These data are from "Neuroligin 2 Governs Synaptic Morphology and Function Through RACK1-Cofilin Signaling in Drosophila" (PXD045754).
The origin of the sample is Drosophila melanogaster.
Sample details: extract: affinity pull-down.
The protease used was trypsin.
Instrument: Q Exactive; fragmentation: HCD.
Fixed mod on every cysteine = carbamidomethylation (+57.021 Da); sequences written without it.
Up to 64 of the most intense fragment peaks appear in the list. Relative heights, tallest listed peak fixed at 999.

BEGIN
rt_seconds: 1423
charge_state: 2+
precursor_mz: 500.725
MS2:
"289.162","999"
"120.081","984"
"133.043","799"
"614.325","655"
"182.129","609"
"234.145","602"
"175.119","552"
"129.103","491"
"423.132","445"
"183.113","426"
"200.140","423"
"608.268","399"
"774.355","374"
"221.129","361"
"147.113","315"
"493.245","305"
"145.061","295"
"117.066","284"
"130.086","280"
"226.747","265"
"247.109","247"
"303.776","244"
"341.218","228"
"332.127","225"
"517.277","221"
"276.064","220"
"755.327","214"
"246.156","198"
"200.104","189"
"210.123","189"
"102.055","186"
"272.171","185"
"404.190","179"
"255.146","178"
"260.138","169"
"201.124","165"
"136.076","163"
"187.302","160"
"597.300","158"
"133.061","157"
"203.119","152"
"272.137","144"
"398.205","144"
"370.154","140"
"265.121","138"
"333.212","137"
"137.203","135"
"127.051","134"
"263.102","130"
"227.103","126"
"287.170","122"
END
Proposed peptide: SGTFDCVSK
Chance of being right: 99%
Calculated monoisotopic mass: 999.4331 Da
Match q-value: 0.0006
Protein match: Rab32, isoform B (Rab32, A1Z7S3)
Position in protein: 569-577
Peak assignments: 117.066 a2, 120.081 imm F, 127.051 b2-18, 129.103 y1-18, 130.086 y1-17, 133.043 imm C(cam), 145.061 b2, 147.113 y1, 234.145 y2, 333.212 y3, 423.132 int. FDC, 493.245 y4, 608.268 y5, 755.327 y6